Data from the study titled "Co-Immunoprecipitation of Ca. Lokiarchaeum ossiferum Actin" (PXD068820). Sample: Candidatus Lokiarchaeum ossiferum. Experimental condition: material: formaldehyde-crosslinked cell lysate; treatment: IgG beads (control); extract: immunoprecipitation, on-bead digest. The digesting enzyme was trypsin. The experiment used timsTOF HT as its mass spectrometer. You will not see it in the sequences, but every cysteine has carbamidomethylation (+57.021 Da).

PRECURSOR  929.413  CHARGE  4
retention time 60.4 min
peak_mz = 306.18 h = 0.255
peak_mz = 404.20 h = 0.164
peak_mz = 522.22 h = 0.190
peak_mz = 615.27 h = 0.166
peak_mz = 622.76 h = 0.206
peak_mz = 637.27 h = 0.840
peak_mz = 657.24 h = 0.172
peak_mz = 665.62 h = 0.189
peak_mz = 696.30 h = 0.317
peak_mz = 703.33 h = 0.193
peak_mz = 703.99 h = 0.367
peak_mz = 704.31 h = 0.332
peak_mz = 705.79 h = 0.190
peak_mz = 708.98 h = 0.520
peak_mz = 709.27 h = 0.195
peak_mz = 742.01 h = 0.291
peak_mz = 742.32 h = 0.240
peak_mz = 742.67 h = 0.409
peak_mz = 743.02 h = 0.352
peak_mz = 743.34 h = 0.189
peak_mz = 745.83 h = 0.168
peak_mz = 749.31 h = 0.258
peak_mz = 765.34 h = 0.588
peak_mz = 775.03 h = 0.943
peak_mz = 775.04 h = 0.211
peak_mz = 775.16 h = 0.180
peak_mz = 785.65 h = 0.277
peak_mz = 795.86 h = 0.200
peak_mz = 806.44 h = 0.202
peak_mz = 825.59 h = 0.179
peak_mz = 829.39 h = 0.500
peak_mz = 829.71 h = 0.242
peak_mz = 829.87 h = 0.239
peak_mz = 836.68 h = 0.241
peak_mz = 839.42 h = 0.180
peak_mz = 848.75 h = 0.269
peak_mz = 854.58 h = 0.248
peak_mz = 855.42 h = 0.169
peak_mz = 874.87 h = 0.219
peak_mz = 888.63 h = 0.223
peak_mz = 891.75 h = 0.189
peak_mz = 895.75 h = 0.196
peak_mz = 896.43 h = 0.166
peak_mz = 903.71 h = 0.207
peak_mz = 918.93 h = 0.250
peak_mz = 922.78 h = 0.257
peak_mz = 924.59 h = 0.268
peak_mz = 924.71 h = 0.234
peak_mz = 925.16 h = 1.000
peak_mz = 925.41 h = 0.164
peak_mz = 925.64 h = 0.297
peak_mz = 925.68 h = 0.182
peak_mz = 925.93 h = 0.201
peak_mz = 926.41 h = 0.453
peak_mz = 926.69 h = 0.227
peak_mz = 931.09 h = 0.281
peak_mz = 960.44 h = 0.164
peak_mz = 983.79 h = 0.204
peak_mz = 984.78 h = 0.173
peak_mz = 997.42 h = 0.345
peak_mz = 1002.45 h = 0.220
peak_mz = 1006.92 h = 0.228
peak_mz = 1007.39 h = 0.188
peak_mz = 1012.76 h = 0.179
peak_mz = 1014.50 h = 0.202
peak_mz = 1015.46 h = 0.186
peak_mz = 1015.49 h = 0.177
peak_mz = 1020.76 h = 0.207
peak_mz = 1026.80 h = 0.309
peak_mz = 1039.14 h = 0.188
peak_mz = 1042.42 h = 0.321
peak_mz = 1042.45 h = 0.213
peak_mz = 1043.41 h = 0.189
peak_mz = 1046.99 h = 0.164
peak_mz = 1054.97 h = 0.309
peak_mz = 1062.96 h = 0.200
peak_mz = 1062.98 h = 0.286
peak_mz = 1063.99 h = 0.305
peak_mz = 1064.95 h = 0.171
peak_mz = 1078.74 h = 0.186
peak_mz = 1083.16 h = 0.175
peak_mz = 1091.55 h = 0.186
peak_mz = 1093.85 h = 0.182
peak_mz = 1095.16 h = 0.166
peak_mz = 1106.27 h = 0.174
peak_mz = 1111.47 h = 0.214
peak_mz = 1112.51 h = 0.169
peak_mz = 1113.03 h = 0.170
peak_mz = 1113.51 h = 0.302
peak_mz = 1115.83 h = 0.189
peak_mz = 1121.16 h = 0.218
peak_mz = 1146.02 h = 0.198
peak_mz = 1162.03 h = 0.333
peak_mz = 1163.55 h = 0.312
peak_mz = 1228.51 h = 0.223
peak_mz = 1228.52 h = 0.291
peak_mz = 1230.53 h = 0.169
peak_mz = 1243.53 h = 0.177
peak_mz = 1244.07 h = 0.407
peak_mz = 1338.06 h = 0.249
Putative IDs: unknown